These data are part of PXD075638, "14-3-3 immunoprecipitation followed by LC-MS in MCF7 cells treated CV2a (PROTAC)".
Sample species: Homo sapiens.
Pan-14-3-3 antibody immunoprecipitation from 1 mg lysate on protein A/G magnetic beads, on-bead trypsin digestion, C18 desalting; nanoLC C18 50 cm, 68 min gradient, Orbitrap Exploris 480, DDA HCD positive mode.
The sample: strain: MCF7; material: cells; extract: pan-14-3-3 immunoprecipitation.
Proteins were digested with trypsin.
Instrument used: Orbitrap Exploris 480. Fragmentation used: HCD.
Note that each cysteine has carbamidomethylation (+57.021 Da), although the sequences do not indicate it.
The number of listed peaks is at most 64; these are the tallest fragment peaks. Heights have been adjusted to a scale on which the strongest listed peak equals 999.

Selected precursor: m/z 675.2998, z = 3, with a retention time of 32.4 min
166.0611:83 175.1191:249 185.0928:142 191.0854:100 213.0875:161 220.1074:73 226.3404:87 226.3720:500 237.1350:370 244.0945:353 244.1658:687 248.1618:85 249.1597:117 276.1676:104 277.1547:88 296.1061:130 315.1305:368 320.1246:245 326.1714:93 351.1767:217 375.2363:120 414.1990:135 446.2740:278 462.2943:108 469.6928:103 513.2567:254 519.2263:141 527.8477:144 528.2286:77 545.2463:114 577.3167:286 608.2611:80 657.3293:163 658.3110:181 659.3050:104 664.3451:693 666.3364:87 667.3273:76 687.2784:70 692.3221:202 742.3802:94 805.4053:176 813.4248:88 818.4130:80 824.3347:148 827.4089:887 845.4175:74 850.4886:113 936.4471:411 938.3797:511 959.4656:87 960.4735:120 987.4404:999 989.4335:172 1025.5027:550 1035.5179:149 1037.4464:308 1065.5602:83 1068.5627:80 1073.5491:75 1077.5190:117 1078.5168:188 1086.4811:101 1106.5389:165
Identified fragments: 175.1191 (y1), 237.1350 (b2), 276.1676 (y2), 351.1767 (b3), 375.2363 (y3), 446.2740 (y4), 469.6928 (b8++), 519.2263 (b9++), 577.3167 (y5), 608.2611 (b5), 664.3451 (y6), 687.2784 (int PCTDNV), 824.3347 (b7), 827.4089 (y7), 938.3797 (b8), 987.4404 (y8), 1037.4464 (b9)
Peptide call: VHNPCTDNVCYSMAVTR (confident)
PTMs: only the fixed ones; Calculated mass: 2022.8710 Da; Bond coverage: 13 of 16; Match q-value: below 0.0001; Source protein: Signal-induced proliferation-associated 1-like protein 3 (SIPA1L3, O60292); Species: Homo sapiens; Neutral mass: 2022.878 Da